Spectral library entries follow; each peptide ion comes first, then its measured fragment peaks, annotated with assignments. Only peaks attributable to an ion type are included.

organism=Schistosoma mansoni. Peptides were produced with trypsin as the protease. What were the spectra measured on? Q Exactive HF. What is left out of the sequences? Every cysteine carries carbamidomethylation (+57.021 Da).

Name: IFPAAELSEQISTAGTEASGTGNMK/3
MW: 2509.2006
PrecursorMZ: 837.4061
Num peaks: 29
173.090 5 internal TA
201.122 5 internal LS
233.164 40 a2
240.098 5 internal EQ-H2O
240.133 17 internal PAA
258.108 4 internal EQ
261.159 14 b2
272.123 5 internal AAE
278.152 8 y2
314.170 4 internal AEL
345.141 10 internal SEQ
369.175 34 internal PAAE
392.196 5 y3
449.216 26 y4
458.224 9 internal LSEQ
482.260 32 internal PAAEL
500.284 4 b5
550.263 11 y5
607.284 44 y6
629.325 18 b6
694.314 54 y7
765.353 71 y8
894.399 31 y9
995.442 7 y10
1034.458 22 y11-H2O
1052.463 100 y11
1086.547 9 b10
1123.505 16 y12
1293.560 11 y14-H2O
Probability correct: 99%

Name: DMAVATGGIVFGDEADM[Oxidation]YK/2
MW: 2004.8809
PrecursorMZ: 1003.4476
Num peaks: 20
147.112 15 y1
219.079 26 a2
247.074 69 b2
310.177 4 y2
318.111 100 b3
389.185 5 a4
393.212 8 y3-CH4SO
417.180 22 b4
457.210 8 y3
488.216 6 b5
685.288 7 b8-H2O
703.303 7 b8
708.315 9 y6-CH4SO
823.347 9 y7-CH4SO
880.369 29 y8-CH4SO
944.360 33 y8
1027.432 9 y9-CH4SO
1091.426 23 y9
1126.506 37 y10-CH4SO
1190.498 21 y10
Probability correct: 99%

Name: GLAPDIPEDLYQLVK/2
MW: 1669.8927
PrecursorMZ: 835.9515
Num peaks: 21
136.075 4 imm Y
143.118 13 a2
147.112 5 y1
171.112 14 b2
185.092 8 internal PD-CO
213.086 54 internal PD
227.103 2 internal PE
246.180 2 y2
284.124 12 internal APD
326.170 11 internal PDI
342.129 4 internal PED
405.212 6 internal LYQ
454.226 2 b5
455.212 3 internal DIPE
487.322 8 y4
746.335 12 internal PEDLYQ
763.470 3 y6
878.493 4 y7
1104.591 100 y9
1217.672 4 y10
1429.750 5 y12
Probability correct: 99%